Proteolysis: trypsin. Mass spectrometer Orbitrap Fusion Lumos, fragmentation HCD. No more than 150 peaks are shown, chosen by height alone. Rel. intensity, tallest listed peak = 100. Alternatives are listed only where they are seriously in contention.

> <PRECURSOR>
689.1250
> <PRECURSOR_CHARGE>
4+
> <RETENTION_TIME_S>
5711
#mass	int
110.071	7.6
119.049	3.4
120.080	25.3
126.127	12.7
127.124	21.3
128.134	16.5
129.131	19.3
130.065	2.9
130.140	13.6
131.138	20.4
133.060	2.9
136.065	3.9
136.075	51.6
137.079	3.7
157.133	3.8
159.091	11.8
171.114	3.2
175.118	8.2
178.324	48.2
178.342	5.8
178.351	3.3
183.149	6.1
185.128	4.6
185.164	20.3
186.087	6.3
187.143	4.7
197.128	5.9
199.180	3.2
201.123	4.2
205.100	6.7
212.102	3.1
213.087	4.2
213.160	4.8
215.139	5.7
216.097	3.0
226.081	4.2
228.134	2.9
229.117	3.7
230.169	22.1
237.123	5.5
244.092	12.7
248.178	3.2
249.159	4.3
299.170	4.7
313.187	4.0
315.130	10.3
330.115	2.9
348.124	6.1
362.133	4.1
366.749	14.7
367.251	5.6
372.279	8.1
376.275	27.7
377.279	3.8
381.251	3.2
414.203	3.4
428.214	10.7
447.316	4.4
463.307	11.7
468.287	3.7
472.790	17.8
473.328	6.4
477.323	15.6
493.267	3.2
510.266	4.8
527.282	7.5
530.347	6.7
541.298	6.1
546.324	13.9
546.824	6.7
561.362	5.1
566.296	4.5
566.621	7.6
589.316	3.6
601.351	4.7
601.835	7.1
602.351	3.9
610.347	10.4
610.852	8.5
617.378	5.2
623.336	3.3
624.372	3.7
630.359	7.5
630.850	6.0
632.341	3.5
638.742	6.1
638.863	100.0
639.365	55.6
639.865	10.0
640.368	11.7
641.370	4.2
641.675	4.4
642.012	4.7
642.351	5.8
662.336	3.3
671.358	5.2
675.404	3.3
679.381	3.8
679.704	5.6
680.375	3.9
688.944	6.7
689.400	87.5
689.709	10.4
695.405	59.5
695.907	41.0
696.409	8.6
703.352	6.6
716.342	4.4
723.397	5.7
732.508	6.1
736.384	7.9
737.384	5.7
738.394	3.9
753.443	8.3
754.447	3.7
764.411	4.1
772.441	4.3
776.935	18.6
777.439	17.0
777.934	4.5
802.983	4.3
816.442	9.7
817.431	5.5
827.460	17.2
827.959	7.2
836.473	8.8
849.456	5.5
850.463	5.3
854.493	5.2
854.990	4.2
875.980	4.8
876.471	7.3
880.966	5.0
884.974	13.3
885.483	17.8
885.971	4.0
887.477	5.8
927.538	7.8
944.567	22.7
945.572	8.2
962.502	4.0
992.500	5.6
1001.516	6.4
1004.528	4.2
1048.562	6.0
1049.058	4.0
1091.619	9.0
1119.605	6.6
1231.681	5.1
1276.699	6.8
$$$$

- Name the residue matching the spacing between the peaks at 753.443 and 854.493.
  Delta = 101.050; match: threonine (T) (residue mass 101.048).

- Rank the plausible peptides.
  LVDQALLTMDTYLGQFPDIK(+229.16)SR - 99%

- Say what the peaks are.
  120.080 = imm. F | 126.127 = tag reporter | 127.124 = tag reporter | 128.134 = tag reporter | 129.131 = tag reporter | 130.140 = tag reporter | 131.138 = tag reporter | 136.075 = imm. Y | 137.079 = imm. Y+i | 157.133 = AL-CO internal | 171.114 = LG internal | 175.118 = y1 | 185.128 = AL internal | 185.164 = a2 | 186.087 = GQ internal | 187.143 = LT-CO internal | 197.128 = LT-H2O internal | 201.123 = DI-CO internal | 213.087 = PD internal | 213.160 = b2 | 215.139 = LT internal | 216.097 = DQ-CO internal | 229.117 = DI internal | 230.169 = intact tag | 244.092 = DQ internal | 299.170 = LGQ internal | 313.187 = QAL internal | 315.130 = DQA internal | 348.124 = TMD internal | 366.749 = y4²⁺ | 367.251 = y4²⁺+i | 428.214 = DQAL internal | 472.790 = y6²⁺ | 527.282 = b5 | 546.324 = y7²⁺ | 546.824 = y7²⁺+i | 601.351 = y8-H2O²⁺ | 601.835 = y8-NH3²⁺ | 610.347 = y8²⁺ | 610.852 = y8²⁺+i | 623.336 = b6-NH3 | 630.359 = y9-NH3²⁺ | 638.863 = y9²⁺ | 639.365 = y9²⁺+i | 639.865 = y9²⁺+2i | 640.368 = y9²⁺+3i | 695.405 = y10²⁺ | 695.907 = y10²⁺+i | 696.409 = y10²⁺+2i | 753.443 = b7 | 754.447 = b7+i | 776.935 = y11²⁺ | 777.439 = y11²⁺+i | 777.934 = y11²⁺+2i | 827.460 = y12²⁺ | 827.959 = y12²⁺+i | 836.473 = b8-H2O | 854.493 = b8 | 875.980 = y13-H2O²⁺ | 876.471 = y13-NH3²⁺ | 884.974 = y13²⁺ | 885.483 = y13²⁺+i | 927.538 = y6-NH3 | 944.567 = y6 | 945.572 = y6+i | 992.500 = y15-NH3²⁺ | 1048.562 = y16-H2O²⁺ | 1049.058 = y16-H2O²⁺+i | 1276.699 = y9